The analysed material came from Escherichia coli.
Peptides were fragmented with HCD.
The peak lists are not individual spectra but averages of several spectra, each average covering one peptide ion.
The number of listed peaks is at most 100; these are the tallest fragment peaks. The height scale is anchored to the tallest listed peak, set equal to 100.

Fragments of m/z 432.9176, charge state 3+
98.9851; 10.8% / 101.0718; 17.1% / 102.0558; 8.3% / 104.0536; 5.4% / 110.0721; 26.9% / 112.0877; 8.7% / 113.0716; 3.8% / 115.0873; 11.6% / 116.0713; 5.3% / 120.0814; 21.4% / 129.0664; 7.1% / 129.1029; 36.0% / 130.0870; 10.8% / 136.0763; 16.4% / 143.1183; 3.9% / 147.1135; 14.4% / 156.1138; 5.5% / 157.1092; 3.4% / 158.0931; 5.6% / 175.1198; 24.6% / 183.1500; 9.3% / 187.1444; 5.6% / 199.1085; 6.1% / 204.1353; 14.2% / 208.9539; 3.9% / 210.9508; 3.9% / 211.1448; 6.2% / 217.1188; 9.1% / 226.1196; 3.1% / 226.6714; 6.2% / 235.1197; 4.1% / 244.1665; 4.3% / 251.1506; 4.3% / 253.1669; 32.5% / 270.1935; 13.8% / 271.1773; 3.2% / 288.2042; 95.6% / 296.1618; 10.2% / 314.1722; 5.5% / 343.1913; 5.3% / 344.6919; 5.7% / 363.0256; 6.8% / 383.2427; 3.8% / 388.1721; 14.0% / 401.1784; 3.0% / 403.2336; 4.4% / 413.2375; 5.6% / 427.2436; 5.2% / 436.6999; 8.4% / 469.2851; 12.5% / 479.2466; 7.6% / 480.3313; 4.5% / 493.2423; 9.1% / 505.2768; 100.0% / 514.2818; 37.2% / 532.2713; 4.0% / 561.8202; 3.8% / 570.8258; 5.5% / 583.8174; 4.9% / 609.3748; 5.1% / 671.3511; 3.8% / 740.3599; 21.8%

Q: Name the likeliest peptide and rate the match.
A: LRPLEREDLR
Probability: 99%

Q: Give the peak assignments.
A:
| m/z | ion |
|---|---|
| 175.12 | y_1 |
| 288.20 | y_2 |
| 403.23 | y_3 |
| 532.27 | y_4 |
| 344.69 | y_5²⁺ |
| 514.28 | y_8²⁺ |
| 343.19 | y_8³⁺ |
| 270.19 | b_2 |
| 480.33 | b_4 |
| 609.37 | b_5 |
| 383.24 | b_6²⁺ |
| 505.28 | b_8²⁺ |
| 561.82 | b_9²⁺ |
| 157.11 | y_1-H2O |
| 158.09 | y_1-NH3 |
| 271.18 | y_2-NH3 |
| 671.35 | y_5-NH3 |
| 583.82 | y_9-NH3²⁺ |
| 253.17 | b_2-NH3 |
| 427.24 | precursor-NH3³⁺ |
| 183.15 | internal PL-CO |
| 211.14 | internal PL |
| 401.18 | internal RED |
| 740.36 | internal PLERED |
| 102.06 | imm. E |
| 112.09 | imm. R-NH3 |